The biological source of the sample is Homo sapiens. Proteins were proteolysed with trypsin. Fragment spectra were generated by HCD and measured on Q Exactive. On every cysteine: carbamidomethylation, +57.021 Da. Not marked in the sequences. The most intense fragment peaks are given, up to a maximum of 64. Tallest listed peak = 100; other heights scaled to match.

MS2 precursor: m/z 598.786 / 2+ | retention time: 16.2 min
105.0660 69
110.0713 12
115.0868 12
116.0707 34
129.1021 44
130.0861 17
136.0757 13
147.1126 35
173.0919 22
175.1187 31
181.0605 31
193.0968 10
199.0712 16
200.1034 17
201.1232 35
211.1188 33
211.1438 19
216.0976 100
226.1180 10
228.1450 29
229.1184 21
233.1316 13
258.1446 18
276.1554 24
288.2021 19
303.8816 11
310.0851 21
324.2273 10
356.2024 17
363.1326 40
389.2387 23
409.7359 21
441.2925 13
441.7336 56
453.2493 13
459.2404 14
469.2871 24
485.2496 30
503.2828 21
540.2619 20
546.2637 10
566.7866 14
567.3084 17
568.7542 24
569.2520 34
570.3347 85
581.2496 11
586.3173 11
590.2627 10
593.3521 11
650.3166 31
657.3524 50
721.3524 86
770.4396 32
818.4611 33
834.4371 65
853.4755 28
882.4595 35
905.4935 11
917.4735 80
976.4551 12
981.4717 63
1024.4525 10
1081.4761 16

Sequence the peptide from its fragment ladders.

Precursor m/z = 598.786, charge = 2+, neutral mass = 1195.557 Da.

y ladder, read from the C-terminal end, beginning with water plus a proton (19.018):
y1 147.1126: +128.0948 = K
y2 276.1554: +129.0428 = E
y3 389.2387: +113.0833 = L/I
y4 503.2828: +114.0441 = N
y5 650.3166: +147.0338 = M(+15.99)
y6 721.3524: +71.0358 = A
y7 834.4371: +113.0847 = L/I
y8 981.4717: +147.0346 = M(+15.99)
Subtract the last y ion from the whole peptide (MH+): 215.09 = a gap that could be N + T, or Q + S

b ladder from the N-terminus, baseline proton = 1.007:
b2 216.0976: +215.0903 = a gap that could be N + T, or Q + S
b3 363.1326: +147.0350 = M(+15.99)

These steps get as far as {215.0903}M[+15.9949]LAM[+15.9949]NLEK, leaving the gaps open. L stands for leucine or isoleucine, which have the same mass.

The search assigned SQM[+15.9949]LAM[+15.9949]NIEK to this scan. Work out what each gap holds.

215.0903 = SQ (calculated 215.091)
Peptide mass: 1195.558 Da (calculated).

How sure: 0.99
Peak identities: y1 at 147.1126, y2 at 276.1554, y3 at 389.2387, y4 at 503.2828, y5 at 650.3166, y6 at 721.3524, y7 at 834.4371, y8 at 981.4717, b2 at 216.0976, b3 at 363.1326, y1-H2O at 129.1021, y1-NH3 at 130.0861, y2-H2O at 258.1446, y5-CH4SO at 586.3173, y6-CH4SO at 657.3524, y7-CH4SO at 770.4396, y8-CH4SO at 917.4735, y9-H2O²⁺ at 546.2637, b2-NH3 at 199.0712, precursor-CH4SO²⁺ at 566.7866